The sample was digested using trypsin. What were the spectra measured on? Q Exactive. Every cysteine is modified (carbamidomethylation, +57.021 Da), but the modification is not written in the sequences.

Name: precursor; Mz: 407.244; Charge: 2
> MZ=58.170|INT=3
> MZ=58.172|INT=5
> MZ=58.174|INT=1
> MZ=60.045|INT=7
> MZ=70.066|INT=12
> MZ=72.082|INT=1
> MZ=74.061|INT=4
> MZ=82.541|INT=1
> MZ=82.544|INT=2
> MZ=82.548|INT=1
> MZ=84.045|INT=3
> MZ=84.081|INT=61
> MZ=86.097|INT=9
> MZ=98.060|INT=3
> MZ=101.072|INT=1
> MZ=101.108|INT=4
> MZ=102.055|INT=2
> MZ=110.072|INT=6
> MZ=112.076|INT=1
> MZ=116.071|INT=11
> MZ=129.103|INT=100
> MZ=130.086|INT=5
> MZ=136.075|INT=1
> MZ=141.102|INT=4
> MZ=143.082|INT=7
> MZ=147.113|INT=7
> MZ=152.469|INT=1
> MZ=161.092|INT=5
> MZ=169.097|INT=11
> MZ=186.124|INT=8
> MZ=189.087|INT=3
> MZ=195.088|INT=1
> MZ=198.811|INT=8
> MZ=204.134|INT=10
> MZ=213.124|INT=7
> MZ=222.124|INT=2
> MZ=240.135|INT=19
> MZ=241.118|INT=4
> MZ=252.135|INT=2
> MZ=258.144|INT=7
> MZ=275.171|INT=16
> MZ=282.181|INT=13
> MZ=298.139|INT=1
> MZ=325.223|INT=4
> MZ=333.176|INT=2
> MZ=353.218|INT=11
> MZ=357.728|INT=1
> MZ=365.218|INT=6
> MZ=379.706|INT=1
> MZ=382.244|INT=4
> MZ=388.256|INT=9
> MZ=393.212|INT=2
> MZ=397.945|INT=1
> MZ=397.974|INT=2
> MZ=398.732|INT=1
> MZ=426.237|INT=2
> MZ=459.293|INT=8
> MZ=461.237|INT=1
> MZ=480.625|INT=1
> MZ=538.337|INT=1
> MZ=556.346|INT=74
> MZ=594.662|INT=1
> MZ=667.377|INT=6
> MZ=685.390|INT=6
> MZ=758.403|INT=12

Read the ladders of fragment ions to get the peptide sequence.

The neutral mass of the precursor (m/z 407.244, 2+) is 812.473 Da.

y series, read from the C-terminus, starting from water plus a proton (19.018):
y1 147.113: +128.095 = K
y2 204.134: +57.021 = G
y3 275.171: +71.037 = A
y4 388.256: +113.085 = L/I
y5 459.293: +71.037 = A
y6 556.346: +97.053 = P
y7 685.390: +129.044 = E
Interval from the last y ion to the full peptide (MH+): 128.09 = K

b series (read from the N-terminus; start 1.007, a proton):
b2 258.144: +257.137 = tentatively E + K, or R + T, order unknown
b4 426.237: +168.093 = tentatively A + P, order unknown
b? 667.377: +241.140 = tentatively L/I + Q, order unknown
The last b ion falls 128.09 short of MH+ minus water, which corresponds to K

Result: KEPALAGK, 812.476 Da (calculated). Note that the steps do not separate L from I.

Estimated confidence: very strong, 99%
What each peak is:
147.113  y1
204.134  y2
275.171  y3
388.256  y4
459.293  y5
556.346  y6
685.390  y7
258.144  b2
426.237  b4
667.377  b7
129.103  y1-H2O
130.086  y1-NH3
186.124  y2-H2O
240.135  b2-H2O
241.118  b2-NH3
101.108  a1
398.732  parent-NH3^2
282.181  PAL internal
298.139  EPA internal
353.218  PALA internal
70.066  P immonium
84.045  E-H2O immonium
84.081  K-NH3 immonium
86.097  L/I immonium
102.055  E immonium